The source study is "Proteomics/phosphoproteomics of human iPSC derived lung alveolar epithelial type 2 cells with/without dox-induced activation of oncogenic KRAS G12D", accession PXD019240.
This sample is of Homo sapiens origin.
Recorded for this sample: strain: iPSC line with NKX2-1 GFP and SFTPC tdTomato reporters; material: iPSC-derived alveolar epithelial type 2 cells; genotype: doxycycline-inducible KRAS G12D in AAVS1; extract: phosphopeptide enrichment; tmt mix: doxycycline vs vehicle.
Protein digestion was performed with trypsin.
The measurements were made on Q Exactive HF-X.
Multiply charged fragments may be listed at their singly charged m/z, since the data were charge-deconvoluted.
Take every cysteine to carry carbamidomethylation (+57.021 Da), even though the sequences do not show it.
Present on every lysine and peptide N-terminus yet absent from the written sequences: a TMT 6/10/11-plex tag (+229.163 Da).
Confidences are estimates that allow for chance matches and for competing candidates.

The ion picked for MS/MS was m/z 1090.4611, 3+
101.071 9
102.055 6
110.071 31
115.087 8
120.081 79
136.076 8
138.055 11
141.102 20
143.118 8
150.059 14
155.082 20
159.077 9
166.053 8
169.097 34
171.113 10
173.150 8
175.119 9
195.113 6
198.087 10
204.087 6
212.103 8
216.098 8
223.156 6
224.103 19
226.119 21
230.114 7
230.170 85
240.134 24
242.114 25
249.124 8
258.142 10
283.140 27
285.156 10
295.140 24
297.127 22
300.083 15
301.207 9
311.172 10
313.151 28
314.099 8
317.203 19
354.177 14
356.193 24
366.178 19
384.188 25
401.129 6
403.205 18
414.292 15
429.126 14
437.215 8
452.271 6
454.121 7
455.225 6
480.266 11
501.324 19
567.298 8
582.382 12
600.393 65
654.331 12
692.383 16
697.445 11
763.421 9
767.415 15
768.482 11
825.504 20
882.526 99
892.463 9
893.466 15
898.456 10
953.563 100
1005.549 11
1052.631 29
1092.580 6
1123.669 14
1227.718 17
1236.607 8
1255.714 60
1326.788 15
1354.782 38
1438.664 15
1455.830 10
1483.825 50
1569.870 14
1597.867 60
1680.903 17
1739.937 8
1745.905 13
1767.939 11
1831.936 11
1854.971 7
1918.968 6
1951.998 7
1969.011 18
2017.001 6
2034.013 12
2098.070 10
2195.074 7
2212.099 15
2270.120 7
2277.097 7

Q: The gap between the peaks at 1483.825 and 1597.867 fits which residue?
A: A gap of 114.042 fits asparagine (N), residue mass 114.043.

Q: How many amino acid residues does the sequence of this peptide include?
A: 24 residues.

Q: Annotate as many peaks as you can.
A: 150.059 (y1 +M), 297.127 (y2 +F), 317.203 (b1 +S), 480.266 (b2 +Y), 567.298 (b3 +S), 654.331 (b4 +S), 767.415 (b5 +L), 898.456 (b6 +M), 1255.714 (b7 +K), 1354.782 (b8 +V), 1483.825 (b9 +E), 1597.867 (b10 +N), 1831.936 (b12 +M[Oxidation]S), 1918.968 (b13 +S), 1680.903 (b11-CH4SO), 1767.939 (b12-CH4SO), 1854.971 (b13-CH4SO), 1969.011 (b14-CH4SO), 2212.099 (b16-CH4SO), 452.271 (a2), 1227.718 (a7), 1326.788 (a8), 1455.830 (a9), 1569.870 (a10), 101.071 (Q immonium), 102.055 (E immonium), 120.081 (F immonium), 136.076 (Y immonium), 230.170 (cleaved tag)

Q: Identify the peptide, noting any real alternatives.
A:
1. SYSSLMKVENM[Oxidation]SSNQDGNDS[Phospho]DEFM (fairly confident, 90%)
2. SYSSLMKVENM[Oxidation]SS[Phospho]NQDGNDSDEFM (doubtful, 10%)
These differ only in where the modification sits.

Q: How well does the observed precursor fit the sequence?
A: Using the theoretical m/z of 1090.4624, one obtains an error of -1.2 ppm.

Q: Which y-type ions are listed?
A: y1 and y2.

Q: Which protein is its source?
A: Coiled-coil domain-containing protein 25 (CCDC25, Q86WR0), residues 185 to 208.

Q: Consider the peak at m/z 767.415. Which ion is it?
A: m/z 767.415 is due to b5, that is, the first 5 residues (SYSSL), charge 1+.